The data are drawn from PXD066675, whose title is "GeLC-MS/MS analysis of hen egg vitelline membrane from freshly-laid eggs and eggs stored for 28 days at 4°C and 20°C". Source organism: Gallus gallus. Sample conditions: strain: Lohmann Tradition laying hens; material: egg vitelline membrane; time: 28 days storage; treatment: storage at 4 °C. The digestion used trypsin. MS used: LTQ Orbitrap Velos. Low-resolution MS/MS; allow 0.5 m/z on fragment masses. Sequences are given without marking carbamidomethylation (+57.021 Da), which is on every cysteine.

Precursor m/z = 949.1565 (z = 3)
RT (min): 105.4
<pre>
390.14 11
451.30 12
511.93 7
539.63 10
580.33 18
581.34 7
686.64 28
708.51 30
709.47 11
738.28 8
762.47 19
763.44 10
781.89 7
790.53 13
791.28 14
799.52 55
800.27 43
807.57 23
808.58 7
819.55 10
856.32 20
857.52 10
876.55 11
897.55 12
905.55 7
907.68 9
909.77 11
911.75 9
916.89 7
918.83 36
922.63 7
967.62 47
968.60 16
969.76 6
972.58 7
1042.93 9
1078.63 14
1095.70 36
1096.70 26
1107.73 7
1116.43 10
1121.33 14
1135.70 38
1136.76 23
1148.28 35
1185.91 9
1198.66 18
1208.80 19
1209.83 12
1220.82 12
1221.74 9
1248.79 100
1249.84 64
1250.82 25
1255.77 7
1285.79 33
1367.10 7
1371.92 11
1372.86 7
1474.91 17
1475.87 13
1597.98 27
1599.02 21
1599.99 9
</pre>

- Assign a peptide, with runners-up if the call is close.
  LYAEERYPILPEYLQCVKELYR (very strong)

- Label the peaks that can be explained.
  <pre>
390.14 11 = ?
451.30 12 = y_3
511.93 7 = b_8^2+
539.63 10 = ?
580.33 18 = y_4
581.34 7 = y_4 isotope
686.64 28 = y_10^2+
708.51 30 = y_5
709.47 11 = y_5 isotope
738.28 8 = b_12^2+
762.47 19 = b_6
763.44 10 = b_6 isotope
781.89 7 = ?
790.53 13 = ?
791.28 14 = ?
799.52 55 = y_12^2+
800.27 43 = ?
807.57 23 = y_6
808.58 7 = y_6 isotope
819.55 10 = b_13^2+
856.32 20 = y_13^2+
857.52 10 = ?
876.55 11 = ?
897.55 12 = a_7
905.55 7 = ?
907.68 9 = ?
909.77 11 = ?
911.75 9 = y_21^3+
916.89 7 = ?
918.83 36 = ?
922.63 7 = ?
967.62 47 = y_7
968.60 16 = y_7 isotope
969.76 6 = ?
972.58 7 = ?
1042.93 9 = y_16^2+
1078.63 14 = y_8-NH3
1095.70 36 = y_8
1096.70 26 = y_8 isotope
1107.73 7 = a_9
1116.43 10 = ?
1121.33 14 = ?
1135.70 38 = b_9
1136.76 23 = b_9 isotope
1148.28 35 = ?
1185.91 9 = ?
1198.66 18 = ?
1208.80 19 = y_9
1209.83 12 = y_9 isotope
1220.82 12 = a_10
1221.74 9 = ?
1248.79 100 = b_10
1249.84 64 = ?
1250.82 25 = ?
1255.77 7 = ?
1285.79 33 = ?
1367.10 7 = y_21^2+
1371.92 11 = y_10
1372.86 7 = y_10 isotope
1474.91 17 = b_12
1475.87 13 = b_12 isotope
1597.98 27 = y_12
1599.02 21 = y_12 isotope
1599.99 9 = ?
</pre>

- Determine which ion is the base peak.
  m/z 1248.79 is b_10: the first 10 residues (LYAEERYPIL), charge 1+.

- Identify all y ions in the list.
  y3, y4, y5, y6, y7, y8, y9, y10, y12, y13, y16 and y21.